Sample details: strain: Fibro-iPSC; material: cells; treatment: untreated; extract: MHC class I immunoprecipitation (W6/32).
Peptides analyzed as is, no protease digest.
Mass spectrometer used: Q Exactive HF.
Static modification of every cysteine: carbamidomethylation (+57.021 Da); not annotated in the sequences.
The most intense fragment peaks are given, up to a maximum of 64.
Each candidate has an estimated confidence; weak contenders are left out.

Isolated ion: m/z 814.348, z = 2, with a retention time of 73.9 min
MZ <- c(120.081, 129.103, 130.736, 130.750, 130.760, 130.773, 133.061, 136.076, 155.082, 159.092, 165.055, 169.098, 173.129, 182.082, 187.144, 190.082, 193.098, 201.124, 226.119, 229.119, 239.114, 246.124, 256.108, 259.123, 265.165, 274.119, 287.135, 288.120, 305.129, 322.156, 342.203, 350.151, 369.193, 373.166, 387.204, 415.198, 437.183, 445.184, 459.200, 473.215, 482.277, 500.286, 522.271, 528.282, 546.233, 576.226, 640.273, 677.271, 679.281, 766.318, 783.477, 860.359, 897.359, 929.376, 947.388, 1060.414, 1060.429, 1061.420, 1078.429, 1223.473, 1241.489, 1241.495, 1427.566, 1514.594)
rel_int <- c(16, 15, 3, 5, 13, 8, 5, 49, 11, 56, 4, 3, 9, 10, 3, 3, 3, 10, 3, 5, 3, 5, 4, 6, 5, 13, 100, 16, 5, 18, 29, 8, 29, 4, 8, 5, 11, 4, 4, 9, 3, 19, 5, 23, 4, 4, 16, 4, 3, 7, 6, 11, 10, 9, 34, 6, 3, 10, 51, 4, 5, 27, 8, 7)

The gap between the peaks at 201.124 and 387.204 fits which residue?
For a gap of 186.080, the match is tryptophan (W), with residue mass 186.079.

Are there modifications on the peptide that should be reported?
No modification to report.

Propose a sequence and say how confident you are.
ISWYMSGYHTGYY
Match confidence: firm, 99%

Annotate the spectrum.
m/z 136.08: immonium Y
m/z 159.09: immonium W
m/z 173.13: a2
m/z 182.08: y1
m/z 201.12: b2
m/z 239.11: HT internal
m/z 246.12: SW-CO internal
m/z 256.11: SW-H2O internal
m/z 274.12: SW internal
m/z 322.16: WY-CO internal
m/z 350.15: WY internal
m/z 369.19: b3-H2O
m/z 387.20: b3
m/z 437.18: SWY internal
m/z 445.18: SGYH internal
m/z 459.20: GYHT internal
m/z 640.27: y5
m/z 860.36: y7
m/z 929.38: y8-H2O
m/z 947.39: y8
m/z 1060.41: y9-H2O
m/z 1078.43: y9
m/z 1223.47: y10-H2O
m/z 1241.50: y10
m/z 1427.57: y11
m/z 1514.59: y12